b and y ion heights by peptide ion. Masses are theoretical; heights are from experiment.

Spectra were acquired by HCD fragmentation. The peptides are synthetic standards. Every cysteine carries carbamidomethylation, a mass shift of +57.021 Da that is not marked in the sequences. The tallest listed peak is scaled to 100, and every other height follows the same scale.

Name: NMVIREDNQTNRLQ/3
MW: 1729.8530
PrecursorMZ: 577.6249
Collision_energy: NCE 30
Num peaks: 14
147.0764 29 y1
246.0907 16 b2
260.1605 3 y2
345.1591 11 b3
416.2616 2 y3
530.3045 11 y4
631.3522 15 y5
637.3158 11 y10++
693.8578 58 y11++
736.3572 4 b12++
743.3868 100 b6
759.4108 3 y6
808.9123 11 y13++
972.4567 3 b8

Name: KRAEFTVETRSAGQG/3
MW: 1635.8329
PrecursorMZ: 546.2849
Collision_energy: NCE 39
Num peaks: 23
204.0979 5 y2
243.1452 7 b4++
285.2033 6 b2
316.6794 14 b5++
356.2405 4 b3
367.2032 18 b6++
416.7374 10 b7++
485.2831 47 b4
575.2896 12 y6
609.8331 19 b10++
632.3515 32 b5
641.3071 4 y12++
653.3491 13 b11++
676.3373 63 y7
688.8677 13 b12++
717.3784 100 b13++
733.3992 47 b6
781.4077 5 b14++
805.3799 88 y8
832.4676 13 b7
904.4483 26 y9
961.5101 15 b8
1005.4960 6 y10

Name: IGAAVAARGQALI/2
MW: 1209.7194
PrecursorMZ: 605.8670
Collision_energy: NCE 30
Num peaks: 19
132.1019 11 y1
171.1128 51 b2
242.1499 85 b3
245.1860 11 y2
313.1870 51 b4
412.2554 20 b5
448.2591 14 b10++
483.7776 32 b11++
657.4042 15 y6
728.4413 27 y7
767.4523 25 b9
799.4785 100 y8
895.5108 24 b10
898.5469 71 y9
966.5479 59 b11
969.5840 28 y10
1040.6211 14 y11
1079.6320 13 b12
1097.6426 33 y12

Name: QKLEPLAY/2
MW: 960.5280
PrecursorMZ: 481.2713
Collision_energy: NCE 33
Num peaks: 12
182.0812 100 y1
253.1183 35 y2
257.1608 2 b2
298.6738 6 b5++
355.2158 3 b6++
370.2449 5 b3
390.7343 1 b7++
463.2551 7 y4
499.2875 9 b4
596.3402 4 b5
709.4243 8 b6
780.4614 5 b7

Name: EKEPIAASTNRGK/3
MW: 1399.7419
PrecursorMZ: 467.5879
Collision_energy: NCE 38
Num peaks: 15
147.1128 44 y1
204.1343 9 y2
258.1448 28 b2
288.1666 8 y5++
331.6826 19 y6++
367.2012 9 y7++
387.1874 35 b3
402.7198 15 y8++
474.2783 34 y4
507.7882 10 y10++
575.3260 54 y5
662.3580 100 y6
733.3951 77 y7
804.4323 80 y8
917.5163 11 y9

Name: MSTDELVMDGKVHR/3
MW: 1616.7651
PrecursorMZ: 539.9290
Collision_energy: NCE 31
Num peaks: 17
175.1190 58 y1
219.0798 26 b2
298.6850 11 y5++
312.1779 16 y2
411.2463 16 y3
421.7187 11 y7++
471.2529 26 y8++
527.7949 21 y9++
592.3162 26 y10++
596.3627 26 y5
649.8297 42 y11++
700.3536 68 y12++
711.3896 26 y6
743.8696 100 y13++
842.4301 47 y7
941.4985 26 y8
1054.5826 11 y9

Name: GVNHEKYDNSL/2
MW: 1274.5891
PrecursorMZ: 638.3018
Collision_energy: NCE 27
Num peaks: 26
110.0706 5 imm. H
132.1019 9 y1
136.0737 10 imm. Y
157.0972 16 b2
219.1339 48 y2
271.1401 13 b3
333.1768 14 y3
408.1990 21 b4
448.2038 3 y4
472.2170 26 b8++
503.2354 28 y8++
529.2385 40 b9++
537.2416 34 b5
560.2569 100 y9++
572.7545 98 b10++
609.7911 6 y10++
611.2672 9 y5
665.3365 22 b6
739.3621 19 y6
828.3999 20 b7
868.4047 40 y7
943.4268 52 b8
1005.4636 36 y8
1057.4697 22 b9
1119.5065 21 y9
1144.5018 3 b10

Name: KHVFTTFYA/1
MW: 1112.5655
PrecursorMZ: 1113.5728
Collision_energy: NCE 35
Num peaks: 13
253.1183 15 y2
266.1612 100 b2
365.2296 100 b3
400.1867 5 y3
501.2344 2 y4
512.2980 57 b4
613.3456 34 b5
714.3933 30 b6
749.3505 2 y6
848.4189 1 y7
861.4617 34 b7
985.4778 10 y8
1024.5250 17 b8

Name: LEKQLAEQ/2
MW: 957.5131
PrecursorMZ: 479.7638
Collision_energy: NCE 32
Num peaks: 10
147.0764 57 y1
243.1339 100 b2
342.2080 20 b6++
371.2289 17 b3
499.2875 93 b4
612.3715 54 b5
683.4086 65 b6
716.3937 76 y6
812.4512 83 b7
845.4363 37 y7

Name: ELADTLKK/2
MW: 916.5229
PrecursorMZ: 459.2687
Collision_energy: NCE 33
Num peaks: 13
147.1128 33 y1
243.1339 11 b2
245.1734 2 y4++
275.2078 37 y2
302.6869 4 y5++
338.2054 19 y6++
388.2918 13 y3
394.7475 5 y7++
489.3395 41 y4
604.3665 47 y5
675.4036 100 y6
771.4247 7 b7
788.4876 8 y7